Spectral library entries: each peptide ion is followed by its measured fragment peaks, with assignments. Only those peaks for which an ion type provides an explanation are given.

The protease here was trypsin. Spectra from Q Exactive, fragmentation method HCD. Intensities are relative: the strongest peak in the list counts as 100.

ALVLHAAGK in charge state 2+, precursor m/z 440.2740
147.112 12 y1
157.133 100 a2
181.107 3 internal HA-28
185.128 78 b2
185.163 25 internal LV-28
186.122 6 y2-18
204.133 13 y2
209.102 22 internal HA
213.159 10 internal LV
242.136 14 y5^2+
251.149 17 internal LH
275.170 14 y3
280.140 9 internal HAA
284.195 21 b3
298.677 14 y6^2+
322.186 24 internal LHA
337.160 3 internal HAAG
346.206 43 y4
348.212 22 y7^2+
350.217 21 internal VLH
393.220 9 internal LHAA
404.755 11 y8^2+
483.265 58 y5
534.340 6 b5
596.348 70 y6
605.378 3 b6
695.416 71 y7
808.496 2 y8
809.501 2 y8 isotope
Confidence: confident